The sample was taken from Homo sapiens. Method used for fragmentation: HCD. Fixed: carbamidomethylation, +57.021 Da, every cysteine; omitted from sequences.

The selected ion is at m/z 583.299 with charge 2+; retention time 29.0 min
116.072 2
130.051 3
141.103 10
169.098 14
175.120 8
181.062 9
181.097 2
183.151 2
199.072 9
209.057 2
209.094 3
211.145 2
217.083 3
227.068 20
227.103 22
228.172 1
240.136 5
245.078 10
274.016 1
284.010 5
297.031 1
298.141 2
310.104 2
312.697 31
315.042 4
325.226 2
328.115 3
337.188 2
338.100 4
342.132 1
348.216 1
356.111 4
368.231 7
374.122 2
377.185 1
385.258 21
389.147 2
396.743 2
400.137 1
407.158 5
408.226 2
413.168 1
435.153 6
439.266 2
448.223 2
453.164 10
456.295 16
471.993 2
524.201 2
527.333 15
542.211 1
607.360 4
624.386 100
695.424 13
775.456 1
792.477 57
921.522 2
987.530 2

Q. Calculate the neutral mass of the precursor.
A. Applying (m/z − 1.00728) × 2 yields 1164.583 Da.

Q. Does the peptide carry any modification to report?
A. The answer is no.

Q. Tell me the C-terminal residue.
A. R (arginine).

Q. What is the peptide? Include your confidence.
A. EDEPAPAAPLR
Probability: 99%

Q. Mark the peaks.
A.
- 175.120: y1
- 385.258: y3
- 456.295: y4
- 527.333: y5
- 624.386: y6
- 312.697: y6^2
- 695.424: y7
- 348.216: y7^2
- 792.477: y8
- 396.743: y8^2
- 921.522: y9
- 245.078: b2
- 374.122: b3
- 542.211: b5
- 368.231: y3-17
- 439.266: y4-17
- 607.360: y6-17
- 775.456: y8-17
- 227.068: b2-18
- 356.111: b3-18
- 453.164: b4-18
- 524.201: b5-18
- 217.083: a2
- 141.103: int. PA-28
- 169.098: int. PA
- 183.151: int. PL-28
- 209.094: int. EP-18
- 211.145: int. PL
- 227.103: int. EP
- 240.136: int. APA
- 298.141: int. EPA
- 337.188: int. PAPA
- 342.132: int. DEP
- 408.226: int. PAPAA
- 413.168: int. DEPA

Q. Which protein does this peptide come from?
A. Glutathione hydrolase 7 (GGT7, Q9UJ14), residues 32 to 42.

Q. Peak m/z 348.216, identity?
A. mz=348.216; ion=y7^2; description=the last 7 residues (APAAPLR), charge 2+

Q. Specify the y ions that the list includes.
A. y1, y3, y4, y5, y6, y7, y8 and y9.